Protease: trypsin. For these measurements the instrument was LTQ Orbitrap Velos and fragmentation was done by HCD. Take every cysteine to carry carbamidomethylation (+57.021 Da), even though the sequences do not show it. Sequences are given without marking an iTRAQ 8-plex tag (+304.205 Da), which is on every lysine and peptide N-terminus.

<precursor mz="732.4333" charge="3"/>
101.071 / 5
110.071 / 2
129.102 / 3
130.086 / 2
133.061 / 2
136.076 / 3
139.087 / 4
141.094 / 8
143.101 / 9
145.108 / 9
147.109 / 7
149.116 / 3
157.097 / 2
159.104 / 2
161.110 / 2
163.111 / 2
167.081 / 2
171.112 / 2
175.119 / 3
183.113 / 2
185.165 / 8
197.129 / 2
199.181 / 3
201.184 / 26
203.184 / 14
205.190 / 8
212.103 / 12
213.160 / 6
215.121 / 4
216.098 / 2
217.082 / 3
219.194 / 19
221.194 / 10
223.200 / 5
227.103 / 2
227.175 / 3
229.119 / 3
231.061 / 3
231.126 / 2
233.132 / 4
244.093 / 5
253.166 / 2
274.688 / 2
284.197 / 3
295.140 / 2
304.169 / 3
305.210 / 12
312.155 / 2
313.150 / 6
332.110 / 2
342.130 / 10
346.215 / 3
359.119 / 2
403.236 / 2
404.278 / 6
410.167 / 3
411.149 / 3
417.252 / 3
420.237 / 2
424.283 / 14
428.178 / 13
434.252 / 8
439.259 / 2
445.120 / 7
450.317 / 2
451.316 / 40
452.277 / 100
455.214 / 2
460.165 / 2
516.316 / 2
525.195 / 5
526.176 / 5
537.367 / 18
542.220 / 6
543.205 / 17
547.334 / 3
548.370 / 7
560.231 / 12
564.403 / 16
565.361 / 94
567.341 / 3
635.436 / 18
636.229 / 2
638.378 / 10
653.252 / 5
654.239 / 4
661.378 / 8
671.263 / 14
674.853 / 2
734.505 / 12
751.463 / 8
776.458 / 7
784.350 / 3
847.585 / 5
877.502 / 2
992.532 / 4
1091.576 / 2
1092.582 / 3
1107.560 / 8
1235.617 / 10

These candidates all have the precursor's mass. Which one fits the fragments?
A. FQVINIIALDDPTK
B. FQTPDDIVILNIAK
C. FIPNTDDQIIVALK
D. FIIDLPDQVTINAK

Answer: C
Matched b and y ions: 3 for A, 3 for B, 12 for C and 3 for D.

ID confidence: 99%
Identified fragments: 452.28 [b1+]; 565.36 [b2+]; 451.32 [y1+]; 635.44 [y3+]; 537.37 [a2+]; 543.21 [int(PNTDD)]; 564.40 [y2+]; 671.26 [int(PNTDDQ)]; 428.18 [int(PNTD)]; 305.21 [whole tag]; 212.10 [int(PN)]; 734.51 [y4+]; 1235.62 [b8+]; 1107.56 [b7+]; 185.17 [int(IV-CO)]; 776.46 [b4+]; 313.15 [int(PNT)]; 213.16 [int(IV)]; 101.07 [immonium Q]; 847.59 [y5+]; 244.09 [int(DQ)]; 992.53 [b6+]; 231.06 [int(DD)]; 217.08 [int(TD)]; 199.18 [int(II-CO)]; 284.20 [int(IVA)]; 227.18 [int(II)]; 877.50 [b5+]; 216.10 [int(NT)]; 332.11 [int(TDD)]; 171.11 [int(VA)]; 295.14 [int(PNT-H2O)]; 460.17 [int(TDDQ)]; 359.12 [int(DDQ)]